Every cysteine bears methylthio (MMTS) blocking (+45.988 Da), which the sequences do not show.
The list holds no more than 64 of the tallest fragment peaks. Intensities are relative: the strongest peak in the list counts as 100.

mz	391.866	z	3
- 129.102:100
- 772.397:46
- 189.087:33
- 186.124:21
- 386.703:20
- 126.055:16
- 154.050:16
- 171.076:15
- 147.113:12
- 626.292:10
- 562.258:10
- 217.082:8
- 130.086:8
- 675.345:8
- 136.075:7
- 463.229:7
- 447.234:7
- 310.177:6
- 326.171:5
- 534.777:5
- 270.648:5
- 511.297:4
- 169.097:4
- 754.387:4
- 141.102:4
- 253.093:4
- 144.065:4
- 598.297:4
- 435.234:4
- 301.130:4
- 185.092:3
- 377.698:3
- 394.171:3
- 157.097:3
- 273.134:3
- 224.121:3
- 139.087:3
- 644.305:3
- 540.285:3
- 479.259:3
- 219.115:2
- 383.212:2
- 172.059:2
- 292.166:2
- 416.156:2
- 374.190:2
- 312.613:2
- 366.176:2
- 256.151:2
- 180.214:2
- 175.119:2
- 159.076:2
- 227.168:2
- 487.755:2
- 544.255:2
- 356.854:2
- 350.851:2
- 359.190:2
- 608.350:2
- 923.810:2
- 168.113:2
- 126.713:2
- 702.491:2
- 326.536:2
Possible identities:
  SEGKPLDHYK, high, 99%
Chemical formula: C52H80N14O17 | Share of listed intensity explained: 65% | Bond coverage: 7 of 9 | Neutral mass: 1172.576 Da | Residues the ladder does not order: S1-E2, G3-K4
Fragment ions:
- 129.102:100 (y1-H2O)
- 772.397:46 (y6)
- 189.087:33 (a2)
- 186.124:21 (unassigned)
- 386.703:20 (y6^2)
- 126.055:16 (unassigned)
- 154.050:16 (unassigned)
- 171.076:15 (unassigned)
- 147.113:12 (y1)
- 626.292:10 (int PLDHY)
- 562.258:10 (y4)
- 217.082:8 (b2)
- 130.086:8 (y1-NH3)
- 675.345:8 (y5)
- 136.075:7 (immonium Y)
- 463.229:7 (int PLDH)
- 447.234:7 (y3)
- 310.177:6 (y2)
- 326.171:5 (int PLD)
- 534.777:5 (y9-H2O^2)
- 270.648:5 (unassigned)
- 511.297:4 (unassigned)
- 169.097:4 (unassigned)
- 754.387:4 (y6-H2O)
- 141.102:4 (unassigned)
- 253.093:4 (unassigned)
- 144.065:4 (unassigned)
- 598.297:4 (unassigned)
- 435.234:4 (unassigned)
- 301.130:4 (unassigned)
- 185.092:3 (unassigned)
- 377.698:3 (y6-H2O^2)
- 394.171:3 (unassigned)
- 157.097:3 (unassigned)
- 273.134:3 (unassigned)
- 224.121:3 (y3^2)
- 139.087:3 (unassigned)
- 644.305:3 (unassigned)
- 540.285:3 (unassigned)
- 479.259:3 (y8^2)
- 219.115:2 (unassigned)
- 383.212:2 (unassigned)
- 172.059:2 (unassigned)
- 292.166:2 (y2-H2O)
- 416.156:2 (int DHY)
- 374.190:2 (unassigned)
- 312.613:2 (unassigned)
- 366.176:2 (int LDH)
- 256.151:2 (unassigned)
- 180.214:2 (unassigned)
- 175.119:2 (unassigned)
- 159.076:2 (unassigned)
- 227.168:2 (unassigned)
- 487.755:2 (unassigned)
- 544.255:2 (y4-H2O)
- 356.854:2 (unassigned)
- 350.851:2 (unassigned)
- 359.190:2 (unassigned)
- 608.350:2 (unassigned)
- 923.810:2 (unassigned)
- 168.113:2 (unassigned)
- 126.713:2 (unassigned)
- 702.491:2 (unassigned)
- 326.536:2 (unassigned)

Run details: Biological source: Marchantia polymorpha. Digested with trypsin. Recorded with HCD fragmentation (instrument: Orbitrap Exploris 480).